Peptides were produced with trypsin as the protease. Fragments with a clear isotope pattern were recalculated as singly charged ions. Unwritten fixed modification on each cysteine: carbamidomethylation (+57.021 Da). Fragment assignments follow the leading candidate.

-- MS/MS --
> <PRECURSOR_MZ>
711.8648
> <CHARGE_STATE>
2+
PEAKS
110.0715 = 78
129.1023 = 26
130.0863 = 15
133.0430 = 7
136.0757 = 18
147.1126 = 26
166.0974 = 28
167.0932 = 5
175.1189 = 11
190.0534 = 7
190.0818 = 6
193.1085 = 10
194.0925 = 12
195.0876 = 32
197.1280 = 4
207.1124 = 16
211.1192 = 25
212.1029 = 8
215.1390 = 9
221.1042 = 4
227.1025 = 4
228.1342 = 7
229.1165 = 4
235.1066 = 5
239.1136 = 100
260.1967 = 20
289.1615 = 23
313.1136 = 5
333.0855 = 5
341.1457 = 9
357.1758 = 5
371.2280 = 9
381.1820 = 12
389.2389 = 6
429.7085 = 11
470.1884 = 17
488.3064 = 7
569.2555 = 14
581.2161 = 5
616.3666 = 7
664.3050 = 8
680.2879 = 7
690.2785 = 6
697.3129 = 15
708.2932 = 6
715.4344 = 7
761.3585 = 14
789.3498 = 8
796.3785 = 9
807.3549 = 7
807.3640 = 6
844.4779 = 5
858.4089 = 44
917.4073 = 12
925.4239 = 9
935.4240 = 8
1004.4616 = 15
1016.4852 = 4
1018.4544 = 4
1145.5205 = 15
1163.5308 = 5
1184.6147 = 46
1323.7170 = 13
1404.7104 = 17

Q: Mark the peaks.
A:
- y1 +K, 147.1126
- y2 +I, 260.1967
- y3 +E, 389.2389
- y4 +V, 488.3064
- y5 +Q, 616.3666
- y6 +V, 715.4344
- y7 +E, 844.4779
- y10 +PNE, 1184.6147
- b2 +HT, 239.1136
- b6, 708.2932
- b7 +V, 807.3640
- b8 +Q, 935.4240
- b10 +VE, 1163.5308
- y1-H2O, 129.1023
- y1-NH3, 130.0863
- y3-H2O, 371.2280
- b2-H2O, 221.1042
- b6-H2O, 690.2785
- b7-H2O, 789.3498
- b8-H2O, 917.4073
- b9-H2O, 1016.4852
- b10-H2O, 1145.5205
- a2, 211.1192
- internal PN, 212.1029
- internal VQ, 228.1342
- internal EV, 229.1165
- internal PNE, 341.1457
- internal EVQ, 357.1758
- internal PNEE, 470.1884
- internal PNEEV, 569.2555
- internal PNEEVQ, 697.3129
- immonium H, 110.0715

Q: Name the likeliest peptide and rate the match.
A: {"HTPNEEVQVEIK": "confident, 99%"}